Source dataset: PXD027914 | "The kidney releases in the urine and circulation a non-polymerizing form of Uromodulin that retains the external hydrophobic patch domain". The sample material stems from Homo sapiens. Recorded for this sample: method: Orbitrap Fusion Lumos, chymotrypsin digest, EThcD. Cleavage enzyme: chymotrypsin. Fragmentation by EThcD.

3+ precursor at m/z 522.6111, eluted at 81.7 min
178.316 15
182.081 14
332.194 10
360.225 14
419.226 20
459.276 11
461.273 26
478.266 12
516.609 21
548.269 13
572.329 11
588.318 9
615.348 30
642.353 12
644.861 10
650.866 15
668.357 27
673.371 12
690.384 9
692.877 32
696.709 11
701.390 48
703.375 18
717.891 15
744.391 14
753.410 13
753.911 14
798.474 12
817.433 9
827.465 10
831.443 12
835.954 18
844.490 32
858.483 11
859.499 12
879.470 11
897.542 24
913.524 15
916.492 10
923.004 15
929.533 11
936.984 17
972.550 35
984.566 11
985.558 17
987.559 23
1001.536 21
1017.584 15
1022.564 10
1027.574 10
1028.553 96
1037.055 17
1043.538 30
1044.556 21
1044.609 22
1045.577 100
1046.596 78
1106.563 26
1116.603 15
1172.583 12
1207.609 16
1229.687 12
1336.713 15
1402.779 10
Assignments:
- 182.081: y1
- 360.225: c3
- 461.273: c4
- 516.609: precursor-H2O^3
- 615.348: c10^2
- 642.353: b11^2
- 650.866: c11^2
- 668.357: z11^2
- 692.877: b12^2
- 701.390: c12^2
- 717.891: z12^2
- 859.499: c7
- 987.559: c8
- 1106.563: z9
- 1116.603: c9
- 1207.609: z10
- 1229.687: c10
- 1336.713: z11+H
Best candidate: DVKTRLEQEIATY 99%
Formula: C68H112N18O24; Precursor mass error: +1.1 ppm; Share of listed intensity explained: 29%; Cleavages seen: 10 of 12; Measured neutral mass: 1564.811 Da